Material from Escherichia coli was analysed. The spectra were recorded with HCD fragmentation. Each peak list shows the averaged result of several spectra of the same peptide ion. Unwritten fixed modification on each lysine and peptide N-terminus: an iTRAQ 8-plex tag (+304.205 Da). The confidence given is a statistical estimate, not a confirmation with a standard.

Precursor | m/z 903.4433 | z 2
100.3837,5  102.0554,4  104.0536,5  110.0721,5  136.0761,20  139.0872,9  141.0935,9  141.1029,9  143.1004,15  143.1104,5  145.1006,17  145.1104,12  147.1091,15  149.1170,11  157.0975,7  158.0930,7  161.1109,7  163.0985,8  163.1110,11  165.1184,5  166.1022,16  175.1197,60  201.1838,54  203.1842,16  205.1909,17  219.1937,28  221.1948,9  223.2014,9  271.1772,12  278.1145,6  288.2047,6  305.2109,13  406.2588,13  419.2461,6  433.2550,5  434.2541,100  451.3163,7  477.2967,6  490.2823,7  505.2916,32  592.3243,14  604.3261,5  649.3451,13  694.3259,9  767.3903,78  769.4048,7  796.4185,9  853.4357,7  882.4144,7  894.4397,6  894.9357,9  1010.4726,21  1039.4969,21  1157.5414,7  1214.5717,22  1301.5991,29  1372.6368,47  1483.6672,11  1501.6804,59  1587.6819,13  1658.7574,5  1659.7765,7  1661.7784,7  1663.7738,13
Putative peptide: EASGFGADYNAMIR
Reliability: near certain
Formula: C71[13C]7H120N21[15N]O25S
Explained intensity: 63%
Bonds covered: 13 of 13
Protein: Alanine--tRNA ligase (alaS, P00957)
Order not shown by the fragments: none
Fragment assignments:
- b1, 434.2541
- y6, 767.3903
- y1, 175.1197
- b12-NH3, 1501.6804
- y13, 1372.6368
- b2, 505.2916
- y12, 1301.5991
- y11, 1214.5717
- b8, 1039.4969
- y9, 1010.4726
- Imm-Y, 136.0761
- b3, 592.3243
- intact tag, 305.2109
- a1, 406.2588
- b4, 649.3451
- y2-NH3, 271.1772
- b5, 796.4185
- precursor-NH3²⁺, 894.9357
- y7, 882.4144
- y1-NH3, 158.0930
- y4, 490.2823
- b6, 853.4357
- y10, 1157.5414
- y2, 288.2047
- precursor-H2O²⁺, 894.4397
- y3, 419.2461
- internal YN, 278.1145
- a2, 477.2967
- y5, 604.3261
- Imm-M, 104.0536
- Imm-E, 102.0554